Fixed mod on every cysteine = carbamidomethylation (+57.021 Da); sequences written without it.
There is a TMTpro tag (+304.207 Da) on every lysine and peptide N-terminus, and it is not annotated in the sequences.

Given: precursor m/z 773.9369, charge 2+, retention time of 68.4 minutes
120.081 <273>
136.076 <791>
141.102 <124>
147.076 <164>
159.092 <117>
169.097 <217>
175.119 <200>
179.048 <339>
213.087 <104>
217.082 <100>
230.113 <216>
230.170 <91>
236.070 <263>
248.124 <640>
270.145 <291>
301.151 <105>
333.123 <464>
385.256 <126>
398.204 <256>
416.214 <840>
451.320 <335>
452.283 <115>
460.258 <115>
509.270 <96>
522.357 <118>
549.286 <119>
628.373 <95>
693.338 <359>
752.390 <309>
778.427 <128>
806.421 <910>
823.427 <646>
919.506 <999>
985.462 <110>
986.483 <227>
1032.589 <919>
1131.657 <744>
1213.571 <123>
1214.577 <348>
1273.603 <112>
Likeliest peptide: EDGSIIIVPATQ, probability 99%
Modified residues: only the fixed ones; Calculated mass: 1545.8575 Da; Precursor error: +1.1 ppm; From protein: WD repeat-containing protein 7 (Wdr7, Q920I9); Protein positions: 426-437; Organism: Mus musculus; Measured neutral mass: 1545.859 Da; Specificity: one end was not made by the enzyme
Labelled peaks: 919.506: b_6+ | 1032.589: b_7+ | 806.421: b_5+ | 416.214: y_4+ | 1131.657: b_8+ | 248.124: y_2+ | 693.338: b_4+ | 270.145: internal-PAT | 398.204: y_4-H2O+ | 169.097: internal-PA | 230.113: y_2-H2O+ | 147.076: y_1+ | 778.427: a_5+ | 141.102: internal-PA-CO | 549.286: b_2+ | 301.151: y_3-H2O+ | 628.373: y_6+

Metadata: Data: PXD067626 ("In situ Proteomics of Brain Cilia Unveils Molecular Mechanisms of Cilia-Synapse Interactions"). Species of origin: Mus musculus. Conditions of this sample: extract: streptavidin-enriched biotinylated proteins; fraction: fraction 3. Digestion of the proteins employed trypsin. Spectra were acquired by HCD fragmentation.